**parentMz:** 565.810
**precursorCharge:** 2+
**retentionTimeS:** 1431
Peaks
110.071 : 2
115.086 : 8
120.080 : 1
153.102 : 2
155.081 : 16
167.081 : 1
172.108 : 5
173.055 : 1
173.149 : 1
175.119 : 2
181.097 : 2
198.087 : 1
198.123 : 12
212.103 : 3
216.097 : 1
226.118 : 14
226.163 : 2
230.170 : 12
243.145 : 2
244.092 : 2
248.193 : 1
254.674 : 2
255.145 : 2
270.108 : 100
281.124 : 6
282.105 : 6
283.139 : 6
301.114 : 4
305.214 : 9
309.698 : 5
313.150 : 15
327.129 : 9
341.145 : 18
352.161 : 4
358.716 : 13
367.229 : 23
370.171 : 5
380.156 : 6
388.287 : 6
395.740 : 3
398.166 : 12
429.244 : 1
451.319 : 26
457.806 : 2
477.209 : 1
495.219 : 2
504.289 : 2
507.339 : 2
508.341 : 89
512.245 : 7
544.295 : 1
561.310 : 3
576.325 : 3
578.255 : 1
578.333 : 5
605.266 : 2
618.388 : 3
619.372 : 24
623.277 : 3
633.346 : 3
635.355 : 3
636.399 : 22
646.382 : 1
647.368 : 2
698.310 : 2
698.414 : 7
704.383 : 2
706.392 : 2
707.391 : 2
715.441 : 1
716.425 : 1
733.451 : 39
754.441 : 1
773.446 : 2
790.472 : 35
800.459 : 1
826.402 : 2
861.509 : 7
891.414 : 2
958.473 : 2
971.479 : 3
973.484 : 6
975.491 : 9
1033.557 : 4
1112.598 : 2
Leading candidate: GDPGAPGQK[TMTpro] (fair, 75%) / none of these (speculative, 25%)
Measured neutral mass: 1129.605 Da
Fragment ions: y1 451.319, y3 636.399, y4 733.451, y4(2+) 367.229, y6 861.509, b2 173.055, b3 270.108, b4 327.129, b5 398.166, b6 495.219, y3-H2O 618.388, y3-NH3 619.372, y4-H2O 715.441, y4-NH3 716.425, y4-NH3(2+) 358.716, b5-H2O 380.156, b6-H2O 477.209, a5 370.171, int PG 155.081, int PGA 226.118, int PGQ 283.139, int DPGA 341.145, tag ion 305.214

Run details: Biological source: Mus musculus. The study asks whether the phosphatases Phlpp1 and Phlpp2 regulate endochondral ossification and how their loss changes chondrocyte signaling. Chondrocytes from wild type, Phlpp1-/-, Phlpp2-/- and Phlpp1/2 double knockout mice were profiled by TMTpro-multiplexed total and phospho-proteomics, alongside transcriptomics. Recorded for this sample: material: chondrocytes; extract: total protein (unenriched); fraction: 11. Protein digestion was performed with trypsin. MS/MS acquired on Orbitrap Fusion Lumos.